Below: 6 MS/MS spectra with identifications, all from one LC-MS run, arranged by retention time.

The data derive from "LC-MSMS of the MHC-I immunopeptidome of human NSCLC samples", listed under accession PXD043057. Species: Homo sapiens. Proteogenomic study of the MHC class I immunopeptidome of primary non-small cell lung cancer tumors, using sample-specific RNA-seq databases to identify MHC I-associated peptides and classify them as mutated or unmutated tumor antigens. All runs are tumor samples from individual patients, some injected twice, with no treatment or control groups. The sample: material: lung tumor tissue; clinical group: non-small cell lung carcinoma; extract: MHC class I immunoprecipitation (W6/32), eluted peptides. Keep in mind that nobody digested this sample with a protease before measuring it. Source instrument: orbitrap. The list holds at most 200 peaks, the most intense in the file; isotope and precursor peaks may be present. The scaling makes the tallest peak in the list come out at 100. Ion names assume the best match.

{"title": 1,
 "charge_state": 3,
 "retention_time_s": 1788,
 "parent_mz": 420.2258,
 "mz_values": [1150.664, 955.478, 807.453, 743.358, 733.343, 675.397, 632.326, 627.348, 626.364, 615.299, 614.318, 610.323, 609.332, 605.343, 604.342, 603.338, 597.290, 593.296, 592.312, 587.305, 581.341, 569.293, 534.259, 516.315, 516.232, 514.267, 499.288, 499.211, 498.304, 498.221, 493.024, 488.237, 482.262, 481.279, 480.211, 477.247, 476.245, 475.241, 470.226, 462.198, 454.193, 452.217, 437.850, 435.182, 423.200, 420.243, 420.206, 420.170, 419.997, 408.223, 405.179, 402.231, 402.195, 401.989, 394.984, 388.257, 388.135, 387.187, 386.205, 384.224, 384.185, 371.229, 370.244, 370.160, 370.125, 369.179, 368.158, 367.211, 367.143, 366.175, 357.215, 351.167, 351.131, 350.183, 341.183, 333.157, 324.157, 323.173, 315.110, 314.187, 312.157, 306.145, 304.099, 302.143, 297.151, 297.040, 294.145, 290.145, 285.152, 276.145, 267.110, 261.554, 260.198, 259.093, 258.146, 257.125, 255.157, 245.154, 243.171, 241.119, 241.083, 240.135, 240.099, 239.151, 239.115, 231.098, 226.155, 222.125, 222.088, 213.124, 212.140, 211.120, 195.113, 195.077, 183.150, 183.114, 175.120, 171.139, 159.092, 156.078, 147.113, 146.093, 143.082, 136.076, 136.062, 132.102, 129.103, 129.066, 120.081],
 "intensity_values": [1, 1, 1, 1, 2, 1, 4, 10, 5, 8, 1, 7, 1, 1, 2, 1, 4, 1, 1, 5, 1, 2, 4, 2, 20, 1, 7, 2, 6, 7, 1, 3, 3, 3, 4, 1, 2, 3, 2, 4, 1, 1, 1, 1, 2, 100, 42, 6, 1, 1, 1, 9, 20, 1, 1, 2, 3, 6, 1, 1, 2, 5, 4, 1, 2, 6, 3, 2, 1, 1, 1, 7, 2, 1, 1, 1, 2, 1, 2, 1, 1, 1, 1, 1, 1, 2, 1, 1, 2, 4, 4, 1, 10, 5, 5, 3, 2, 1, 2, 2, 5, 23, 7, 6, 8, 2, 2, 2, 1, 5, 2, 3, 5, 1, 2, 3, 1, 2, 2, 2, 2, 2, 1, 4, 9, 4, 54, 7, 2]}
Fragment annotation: 132.102 -> y1, 240.135 -> b2-18, 241.119 -> b2-17, 243.171 -> y2-17, 258.146 -> b2, 260.198 -> y2, 369.179 -> b3-18, 370.125 -> internal EEE-18, 370.160 -> b3-17, 370.244 -> y3-18, 371.229 -> y3-17, 387.187 -> b3, 388.135 -> internal EEE, 388.257 -> y3, 488.237 -> a4, 498.221 -> b4-18, 498.304 -> y4-18, 499.211 -> b4-17, 499.288 -> y4-17, 516.232 -> b4, 516.315 -> y4, 587.305 -> a5, 597.290 -> b5-18, 615.299 -> b5, 627.348 -> y5-17, 743.358 -> b6
ID: KEEEVQQQKL
Probability: 0.99
Backbone bonds with an ion: 8 of 9
From protein: FAS-associated factor 2 (FAF2, Q96CS3)

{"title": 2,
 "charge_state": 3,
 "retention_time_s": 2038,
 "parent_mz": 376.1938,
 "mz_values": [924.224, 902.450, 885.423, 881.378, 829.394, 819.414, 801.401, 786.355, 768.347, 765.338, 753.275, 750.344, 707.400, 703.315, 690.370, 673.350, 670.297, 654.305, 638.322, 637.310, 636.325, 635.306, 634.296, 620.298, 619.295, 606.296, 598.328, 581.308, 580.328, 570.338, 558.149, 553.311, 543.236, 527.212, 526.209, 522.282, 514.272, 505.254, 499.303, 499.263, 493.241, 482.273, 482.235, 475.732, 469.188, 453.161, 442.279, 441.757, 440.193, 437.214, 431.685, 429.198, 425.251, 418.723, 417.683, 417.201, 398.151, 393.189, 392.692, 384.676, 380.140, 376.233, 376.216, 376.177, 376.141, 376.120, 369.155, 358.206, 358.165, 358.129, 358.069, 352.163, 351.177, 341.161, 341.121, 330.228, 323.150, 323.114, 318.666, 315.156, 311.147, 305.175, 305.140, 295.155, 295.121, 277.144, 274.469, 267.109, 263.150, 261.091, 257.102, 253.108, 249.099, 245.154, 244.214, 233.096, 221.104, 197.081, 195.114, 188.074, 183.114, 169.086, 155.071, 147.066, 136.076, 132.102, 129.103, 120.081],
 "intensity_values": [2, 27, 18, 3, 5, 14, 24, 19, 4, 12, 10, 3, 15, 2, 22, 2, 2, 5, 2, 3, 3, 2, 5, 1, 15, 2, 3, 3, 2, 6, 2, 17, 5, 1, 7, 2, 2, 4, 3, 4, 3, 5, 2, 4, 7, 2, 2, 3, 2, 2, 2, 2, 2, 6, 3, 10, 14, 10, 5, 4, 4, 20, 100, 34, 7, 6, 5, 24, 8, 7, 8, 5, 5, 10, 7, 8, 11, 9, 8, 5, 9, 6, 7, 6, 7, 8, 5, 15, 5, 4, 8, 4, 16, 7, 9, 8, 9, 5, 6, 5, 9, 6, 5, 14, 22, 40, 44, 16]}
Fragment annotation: 132.102 -> y1, 233.096 -> a2, 261.091 -> b2, 380.140 -> b3-18, 384.676 -> b7^2, 398.151 -> b3, 440.193 -> b8-17^2, 469.188 -> b4, 526.209 -> b5, 527.212 -> b5 isotope, 654.305 -> b6, 750.344 -> b7-18, 768.347 -> b7
ID: MEHAGKNQVL
Probability: 0.90
Backbone bonds with an ion: 7 of 9
From protein: U5 small nuclear ribonucleoprotein 200 kDa helicase (SNRNP200, O75643)

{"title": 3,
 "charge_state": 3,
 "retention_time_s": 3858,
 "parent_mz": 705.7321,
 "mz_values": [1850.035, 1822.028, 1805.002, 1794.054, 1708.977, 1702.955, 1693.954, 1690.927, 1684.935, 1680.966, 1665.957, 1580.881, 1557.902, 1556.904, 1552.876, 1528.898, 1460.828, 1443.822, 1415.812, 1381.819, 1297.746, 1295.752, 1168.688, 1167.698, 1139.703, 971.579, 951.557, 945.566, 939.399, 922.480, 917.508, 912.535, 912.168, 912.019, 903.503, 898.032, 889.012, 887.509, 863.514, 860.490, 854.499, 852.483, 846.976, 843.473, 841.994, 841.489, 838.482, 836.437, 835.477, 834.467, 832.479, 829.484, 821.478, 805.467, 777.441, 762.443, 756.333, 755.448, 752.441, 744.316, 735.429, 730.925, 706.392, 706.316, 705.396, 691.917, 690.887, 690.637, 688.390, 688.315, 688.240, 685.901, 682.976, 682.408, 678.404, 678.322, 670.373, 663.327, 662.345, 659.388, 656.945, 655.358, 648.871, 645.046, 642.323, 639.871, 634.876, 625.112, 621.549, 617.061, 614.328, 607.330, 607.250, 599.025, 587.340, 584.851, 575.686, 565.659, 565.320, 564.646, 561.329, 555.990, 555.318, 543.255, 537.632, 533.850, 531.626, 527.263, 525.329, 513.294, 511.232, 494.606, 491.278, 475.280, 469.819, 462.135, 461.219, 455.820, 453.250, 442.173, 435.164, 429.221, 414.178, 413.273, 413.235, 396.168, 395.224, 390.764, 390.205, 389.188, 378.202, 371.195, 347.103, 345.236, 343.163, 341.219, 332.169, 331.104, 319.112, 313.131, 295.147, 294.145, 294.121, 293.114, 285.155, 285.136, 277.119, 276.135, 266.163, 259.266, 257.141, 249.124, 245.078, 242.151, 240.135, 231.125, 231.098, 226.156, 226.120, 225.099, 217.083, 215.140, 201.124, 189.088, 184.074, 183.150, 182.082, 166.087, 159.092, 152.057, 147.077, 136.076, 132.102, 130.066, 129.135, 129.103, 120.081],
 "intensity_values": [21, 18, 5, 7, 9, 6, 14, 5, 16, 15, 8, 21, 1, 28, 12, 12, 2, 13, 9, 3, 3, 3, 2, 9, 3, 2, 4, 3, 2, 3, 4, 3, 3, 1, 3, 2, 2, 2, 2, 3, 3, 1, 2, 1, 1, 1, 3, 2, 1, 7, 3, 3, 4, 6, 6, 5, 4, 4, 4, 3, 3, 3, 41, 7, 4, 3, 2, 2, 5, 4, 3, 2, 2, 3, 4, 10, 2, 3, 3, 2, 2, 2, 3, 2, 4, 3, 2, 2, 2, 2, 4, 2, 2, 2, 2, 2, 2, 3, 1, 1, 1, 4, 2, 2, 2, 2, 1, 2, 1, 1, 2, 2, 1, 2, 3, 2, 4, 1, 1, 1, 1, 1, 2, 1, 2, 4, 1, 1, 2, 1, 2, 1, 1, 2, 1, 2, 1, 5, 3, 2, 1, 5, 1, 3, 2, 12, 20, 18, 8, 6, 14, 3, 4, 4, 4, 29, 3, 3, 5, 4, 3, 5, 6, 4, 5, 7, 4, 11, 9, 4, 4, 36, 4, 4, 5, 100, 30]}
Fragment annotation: 120.081 -> imm(F), 166.087 -> y1, 266.163 -> b2, 276.135 -> y2-18, 277.119 -> y2-17, 285.155 -> internal GQV, 294.145 -> y2, 295.147 -> y2 isotope, 341.219 -> internal QVI, 343.163 -> internal LGGD, 390.205 -> y3-17, 395.224 -> b3-18, 396.168 -> internal HFE-18, 413.235 -> b3, 414.178 -> internal HFE, 527.263 -> internal HFEL, 639.871 -> b11-18^2, 648.871 -> b11^2, 655.358 -> b5, 730.925 -> y13^2, 805.467 -> b14^2, 843.473 -> y15-17^2, 1443.822 -> y13-17, 1460.828 -> y13, 1556.904 -> y14-17, 1557.902 -> y14-17 isotope, 1680.966 -> a15, 1684.935 -> y15-18, 1690.927 -> b15-18, 1702.955 -> y15, 1708.977 -> b15, 1794.054 -> a16, 1805.002 -> b16-17, 1822.028 -> b16, 1850.035 -> y16
ID: KHFELGGDKKRKGQVIQF
Probability: 0.90
Backbone bonds with an ion: 8 of 17

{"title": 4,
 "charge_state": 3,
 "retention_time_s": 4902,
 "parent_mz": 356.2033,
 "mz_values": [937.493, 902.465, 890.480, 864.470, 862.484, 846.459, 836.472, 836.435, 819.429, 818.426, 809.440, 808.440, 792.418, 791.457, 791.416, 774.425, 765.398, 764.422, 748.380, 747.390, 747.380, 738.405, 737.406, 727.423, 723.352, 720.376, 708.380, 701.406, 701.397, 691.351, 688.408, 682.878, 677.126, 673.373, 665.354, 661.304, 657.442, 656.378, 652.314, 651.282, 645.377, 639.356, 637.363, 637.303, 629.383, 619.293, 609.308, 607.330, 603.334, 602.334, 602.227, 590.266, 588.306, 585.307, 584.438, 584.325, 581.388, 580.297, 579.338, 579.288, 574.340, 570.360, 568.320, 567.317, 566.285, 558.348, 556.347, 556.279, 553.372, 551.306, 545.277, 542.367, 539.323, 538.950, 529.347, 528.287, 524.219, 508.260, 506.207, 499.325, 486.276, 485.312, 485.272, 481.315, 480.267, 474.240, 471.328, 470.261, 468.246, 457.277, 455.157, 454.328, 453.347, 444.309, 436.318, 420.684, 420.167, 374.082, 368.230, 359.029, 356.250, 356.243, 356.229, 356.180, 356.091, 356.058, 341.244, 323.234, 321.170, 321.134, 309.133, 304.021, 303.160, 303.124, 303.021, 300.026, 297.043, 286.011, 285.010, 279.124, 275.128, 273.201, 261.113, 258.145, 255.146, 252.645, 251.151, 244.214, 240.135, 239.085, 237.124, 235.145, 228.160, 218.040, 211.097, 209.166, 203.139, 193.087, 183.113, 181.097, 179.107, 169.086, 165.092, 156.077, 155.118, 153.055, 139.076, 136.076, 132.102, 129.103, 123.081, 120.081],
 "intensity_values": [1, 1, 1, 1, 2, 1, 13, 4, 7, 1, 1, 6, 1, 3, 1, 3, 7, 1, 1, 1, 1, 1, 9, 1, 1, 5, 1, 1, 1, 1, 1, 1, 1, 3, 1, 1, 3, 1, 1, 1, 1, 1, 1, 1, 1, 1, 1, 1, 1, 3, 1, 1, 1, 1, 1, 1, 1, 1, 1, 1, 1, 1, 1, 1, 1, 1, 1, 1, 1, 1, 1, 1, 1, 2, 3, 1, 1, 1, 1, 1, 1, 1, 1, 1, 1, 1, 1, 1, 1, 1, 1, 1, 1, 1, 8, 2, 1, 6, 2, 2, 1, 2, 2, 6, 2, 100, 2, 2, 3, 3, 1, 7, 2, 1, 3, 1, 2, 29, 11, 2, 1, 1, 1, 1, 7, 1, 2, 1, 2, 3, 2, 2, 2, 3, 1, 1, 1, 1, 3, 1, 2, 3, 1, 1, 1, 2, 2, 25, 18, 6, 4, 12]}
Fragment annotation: 132.102 -> y1, 136.076 -> imm(Y), 203.139 -> y2, 240.135 -> b2-18, 258.145 -> b2, 368.230 -> b3-18, 471.328 -> a4, 474.240 -> internal EKLC, 481.315 -> b4-18, 499.325 -> b4, 508.260 -> internal KLCY, 574.340 -> a5, 584.325 -> b5-18, 585.307 -> b5-17, 602.334 -> b5, 603.334 -> b5 isotope, 737.406 -> a6, 738.405 -> a6 isotope, 747.390 -> b6-18, 765.398 -> b6, 836.472 -> a7, 846.459 -> b7-18, 864.470 -> b7
ID: KEKLCYVAL
Probability: 0.99
Backbone bonds with an ion: 6 of 8

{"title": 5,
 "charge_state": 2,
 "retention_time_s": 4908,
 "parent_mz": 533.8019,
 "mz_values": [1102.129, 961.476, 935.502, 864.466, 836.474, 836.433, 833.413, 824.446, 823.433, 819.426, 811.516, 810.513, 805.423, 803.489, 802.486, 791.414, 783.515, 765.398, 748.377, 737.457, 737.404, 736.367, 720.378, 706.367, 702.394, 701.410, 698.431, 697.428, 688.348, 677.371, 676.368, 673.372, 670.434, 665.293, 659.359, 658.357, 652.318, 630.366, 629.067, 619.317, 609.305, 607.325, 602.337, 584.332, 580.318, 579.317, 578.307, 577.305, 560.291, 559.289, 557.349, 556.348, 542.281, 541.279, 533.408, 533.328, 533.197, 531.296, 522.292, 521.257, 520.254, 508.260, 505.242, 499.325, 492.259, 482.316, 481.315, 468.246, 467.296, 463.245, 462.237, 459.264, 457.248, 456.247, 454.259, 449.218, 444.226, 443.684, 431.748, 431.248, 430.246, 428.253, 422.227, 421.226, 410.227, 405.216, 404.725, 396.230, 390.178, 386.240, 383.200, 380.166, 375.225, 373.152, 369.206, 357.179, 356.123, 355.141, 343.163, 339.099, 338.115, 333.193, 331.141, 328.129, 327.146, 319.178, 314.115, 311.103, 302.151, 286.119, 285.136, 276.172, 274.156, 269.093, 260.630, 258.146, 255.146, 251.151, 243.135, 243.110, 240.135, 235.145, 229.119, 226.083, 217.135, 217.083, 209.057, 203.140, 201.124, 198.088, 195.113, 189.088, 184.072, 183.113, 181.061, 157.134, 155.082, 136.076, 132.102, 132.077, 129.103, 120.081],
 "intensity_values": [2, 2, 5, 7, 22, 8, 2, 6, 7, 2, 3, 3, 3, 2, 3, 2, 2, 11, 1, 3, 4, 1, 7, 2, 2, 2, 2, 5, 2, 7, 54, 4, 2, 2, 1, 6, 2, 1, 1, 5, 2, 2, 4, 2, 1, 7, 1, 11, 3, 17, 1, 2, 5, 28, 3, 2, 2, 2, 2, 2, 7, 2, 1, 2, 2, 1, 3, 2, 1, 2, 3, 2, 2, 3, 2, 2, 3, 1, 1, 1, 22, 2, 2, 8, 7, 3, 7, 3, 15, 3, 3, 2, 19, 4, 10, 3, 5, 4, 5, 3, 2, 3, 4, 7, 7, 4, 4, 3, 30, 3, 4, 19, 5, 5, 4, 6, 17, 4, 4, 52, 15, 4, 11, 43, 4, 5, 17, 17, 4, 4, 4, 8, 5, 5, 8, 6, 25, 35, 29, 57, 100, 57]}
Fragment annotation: 132.102 -> y1, 136.076 -> imm(Y), 203.140 -> y2, 240.135 -> b2-18, 258.146 -> b2, 383.200 -> b6^2, 386.240 -> b3, 481.315 -> b4-18, 482.316 -> b4-18 isotope, 499.325 -> b4, 602.337 -> b5, 737.404 -> a6, 748.377 -> b6-17, 765.398 -> b6, 836.474 -> a7, 864.466 -> b7, 935.502 -> b8
ID: KEKLCYVAL
Probability: 0.90
Backbone bonds with an ion: 7 of 8

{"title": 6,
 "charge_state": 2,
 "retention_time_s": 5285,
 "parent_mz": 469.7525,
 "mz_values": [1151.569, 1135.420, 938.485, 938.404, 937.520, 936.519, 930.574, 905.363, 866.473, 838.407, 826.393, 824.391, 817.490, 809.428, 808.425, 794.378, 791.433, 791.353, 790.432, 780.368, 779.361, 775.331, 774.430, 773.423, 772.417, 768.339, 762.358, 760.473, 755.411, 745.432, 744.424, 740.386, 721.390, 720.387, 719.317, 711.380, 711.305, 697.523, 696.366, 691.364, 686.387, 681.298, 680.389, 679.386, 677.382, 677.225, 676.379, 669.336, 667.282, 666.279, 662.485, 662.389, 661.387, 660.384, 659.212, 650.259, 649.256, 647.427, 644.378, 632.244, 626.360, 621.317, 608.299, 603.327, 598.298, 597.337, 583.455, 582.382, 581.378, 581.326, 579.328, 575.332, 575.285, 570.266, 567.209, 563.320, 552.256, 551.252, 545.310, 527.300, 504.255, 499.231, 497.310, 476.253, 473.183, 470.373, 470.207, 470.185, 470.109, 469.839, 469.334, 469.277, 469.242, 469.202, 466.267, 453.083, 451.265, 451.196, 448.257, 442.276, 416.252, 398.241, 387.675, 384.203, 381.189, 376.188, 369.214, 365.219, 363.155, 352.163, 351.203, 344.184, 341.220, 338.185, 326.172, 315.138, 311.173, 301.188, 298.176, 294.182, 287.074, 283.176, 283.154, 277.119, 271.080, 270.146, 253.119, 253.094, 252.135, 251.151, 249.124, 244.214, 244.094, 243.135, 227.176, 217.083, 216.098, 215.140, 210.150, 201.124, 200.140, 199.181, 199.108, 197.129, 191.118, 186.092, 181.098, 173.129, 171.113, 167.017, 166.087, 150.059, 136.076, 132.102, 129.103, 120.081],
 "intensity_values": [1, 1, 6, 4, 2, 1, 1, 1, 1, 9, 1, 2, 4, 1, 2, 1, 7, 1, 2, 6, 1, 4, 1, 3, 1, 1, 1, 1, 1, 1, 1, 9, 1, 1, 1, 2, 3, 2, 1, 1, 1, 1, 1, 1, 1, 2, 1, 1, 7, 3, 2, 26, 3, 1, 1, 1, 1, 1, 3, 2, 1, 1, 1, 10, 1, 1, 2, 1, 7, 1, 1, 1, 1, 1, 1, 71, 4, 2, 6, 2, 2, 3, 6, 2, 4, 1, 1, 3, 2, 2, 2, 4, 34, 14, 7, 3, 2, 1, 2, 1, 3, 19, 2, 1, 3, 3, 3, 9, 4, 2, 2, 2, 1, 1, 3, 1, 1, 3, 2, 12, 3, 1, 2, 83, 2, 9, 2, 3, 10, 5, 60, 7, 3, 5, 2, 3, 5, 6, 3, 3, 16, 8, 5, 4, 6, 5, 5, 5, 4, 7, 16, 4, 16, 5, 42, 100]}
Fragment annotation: 120.081 -> imm(F), 166.087 -> y1, 171.113 -> internal PT-28, 181.098 -> internal PT-18, 197.129 -> internal VP, 199.108 -> internal PT, 200.140 -> internal AK, 249.124 -> a2, 252.135 -> internal PTA-18, 270.146 -> internal PTA, 277.119 -> b2, 283.176 -> internal TAK-18, 294.182 -> y2, 298.176 -> internal VPT, 301.188 -> internal TAK, 326.172 -> internal EVP, 365.219 -> y3, 369.214 -> internal VPTA, 376.188 -> b3, 398.241 -> internal PTAK, 448.257 -> y4-18, 466.267 -> y4, 545.310 -> y5-18, 563.320 -> y5, 644.378 -> y6-18, 662.389 -> y6, 745.432 -> a7, 755.411 -> b7-18, 773.423 -> b7, 774.430 -> b7 isotope, 791.433 -> y7
ID: FEVPTAKF
Probability: 0.99
Backbone bonds with an ion: 7 of 7
From protein: COMM domain-containing protein 5 (COMMD5, Q9GZQ3)